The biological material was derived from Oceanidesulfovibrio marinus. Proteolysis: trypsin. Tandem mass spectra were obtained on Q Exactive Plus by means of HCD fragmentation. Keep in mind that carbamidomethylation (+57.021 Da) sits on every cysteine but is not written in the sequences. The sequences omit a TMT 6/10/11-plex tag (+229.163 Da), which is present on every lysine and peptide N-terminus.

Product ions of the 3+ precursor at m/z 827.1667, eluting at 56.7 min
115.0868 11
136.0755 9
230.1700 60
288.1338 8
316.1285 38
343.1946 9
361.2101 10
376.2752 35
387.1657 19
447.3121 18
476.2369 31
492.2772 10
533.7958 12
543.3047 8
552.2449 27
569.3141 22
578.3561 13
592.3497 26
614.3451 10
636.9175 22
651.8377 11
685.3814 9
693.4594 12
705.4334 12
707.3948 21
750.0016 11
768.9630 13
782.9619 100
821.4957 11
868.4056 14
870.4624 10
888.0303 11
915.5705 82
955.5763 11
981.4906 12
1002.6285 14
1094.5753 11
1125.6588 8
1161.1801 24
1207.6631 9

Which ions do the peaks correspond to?
376.2752 [y(1) +K] | 592.3497 [y(3) +SE] | 705.4334 [y(4) +I] | 915.5705 [y(6) +PL] | 636.9175 [y(7)++ +K] | 693.4594 [y(8)++ +L] | 750.0016 [y(9)++ +L] | 1002.6285 [y(13)++] | 361.2101 [b(1) +M] | 476.2369 [b(2) +D] | 868.4056 [b(5) +YTQ] | 981.4906 [b(6) +I] | 1094.5753 [b(7) +L] | 1207.6631 [b(8) +L] | 782.9619 [b(9)++ +K] | 888.0303 [b(11)++ +PL] | 821.4957 [p-NH3+++] | 343.1946 [internal TQI] | 136.0755 [immonium Y] | 230.1700 [intact tag]

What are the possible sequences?
MDYTQILLKPLISEK (0.99)

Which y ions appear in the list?
y1, y3, y4, y6, y7, y8, y9 and y13.

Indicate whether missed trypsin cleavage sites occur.
No site was missed.